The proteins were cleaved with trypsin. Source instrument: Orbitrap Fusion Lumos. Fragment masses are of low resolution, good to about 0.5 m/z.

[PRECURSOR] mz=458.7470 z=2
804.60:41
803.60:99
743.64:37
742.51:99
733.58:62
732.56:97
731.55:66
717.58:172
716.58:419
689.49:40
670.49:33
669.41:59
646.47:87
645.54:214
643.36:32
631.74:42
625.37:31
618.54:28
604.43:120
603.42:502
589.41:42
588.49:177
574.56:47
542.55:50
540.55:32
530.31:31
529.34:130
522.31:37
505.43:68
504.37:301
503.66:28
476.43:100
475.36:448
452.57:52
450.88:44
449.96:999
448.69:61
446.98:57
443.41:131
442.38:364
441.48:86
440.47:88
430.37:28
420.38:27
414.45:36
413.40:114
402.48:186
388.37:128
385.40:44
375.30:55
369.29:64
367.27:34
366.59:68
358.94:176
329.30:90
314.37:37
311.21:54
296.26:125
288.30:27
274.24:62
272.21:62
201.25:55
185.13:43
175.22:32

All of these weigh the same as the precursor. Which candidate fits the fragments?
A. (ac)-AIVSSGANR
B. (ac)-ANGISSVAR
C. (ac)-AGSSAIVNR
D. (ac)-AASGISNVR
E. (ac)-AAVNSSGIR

Which one? D, (ac)-AASGISNVR.

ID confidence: firm
Peaks accounted for:
y1	175.22
y2	274.24
y3	388.37
y4	475.36
y5	588.49
y6	645.54
y7	732.56
y8	803.60
y8²⁺	402.48
b2	185.13
b3	272.21
b4	329.30
b5	442.38
b6	529.34
b7	643.36
b8	742.51
b4-H2O	311.21
b7-H2O	625.37
prec-H2O²⁺	449.96
b5 isotope	443.41
y4 isotope	476.43
b6 isotope	530.31
y5 isotope	589.41
y6 isotope	646.47
b8 isotope	743.64
y8 isotope	804.60